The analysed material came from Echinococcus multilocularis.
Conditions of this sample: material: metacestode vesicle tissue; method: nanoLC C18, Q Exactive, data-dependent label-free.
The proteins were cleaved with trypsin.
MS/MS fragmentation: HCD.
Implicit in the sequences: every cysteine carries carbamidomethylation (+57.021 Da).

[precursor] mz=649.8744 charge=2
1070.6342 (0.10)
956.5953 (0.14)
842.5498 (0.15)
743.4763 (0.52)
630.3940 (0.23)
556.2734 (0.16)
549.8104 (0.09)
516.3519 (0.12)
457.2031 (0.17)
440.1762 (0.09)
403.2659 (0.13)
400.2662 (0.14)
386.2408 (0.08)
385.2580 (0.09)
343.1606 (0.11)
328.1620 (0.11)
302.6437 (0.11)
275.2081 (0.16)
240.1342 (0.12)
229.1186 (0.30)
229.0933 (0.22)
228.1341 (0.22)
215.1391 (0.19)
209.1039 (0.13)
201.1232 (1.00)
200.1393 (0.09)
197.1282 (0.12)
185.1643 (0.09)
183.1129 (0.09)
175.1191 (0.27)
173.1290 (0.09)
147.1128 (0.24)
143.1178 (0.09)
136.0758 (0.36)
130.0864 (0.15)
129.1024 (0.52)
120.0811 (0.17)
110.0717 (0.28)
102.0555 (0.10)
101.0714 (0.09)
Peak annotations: 147.1128: y(1) | 275.2081: y(2) | 403.2659: y(3) | 516.3519: y(4) | 630.3940: y(5) | 743.4763: y(6) | 842.5498: y(7) | 956.5953: y(8) | 1070.6342: y(9) | 229.1186: b(2) | 343.1606: b(3) | 457.2031: b(4) | 556.2734: b(5) | 129.1024: y(1)-18 | 130.0864: y(1)-17 | 385.2580: y(3)-18 | 386.2408: y(3)-17 | 440.1762: b(4)-17 | 201.1232: a(2) | 200.1393: int(LN-28) | 228.1341: int(LN) | 229.0933: int(NN) | 328.1620: int(NNV) | 101.0714: Imm-Q
Possible identities:
1. DLNNVINIQKK (firm)
Calculated mass: 1297.7354 Da | Matched intensity: 68% | Bond coverage: 9 of 10 | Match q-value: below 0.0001 | Organism: Echinococcus multilocularis | Residues whose order the peaks leave open: D1-L2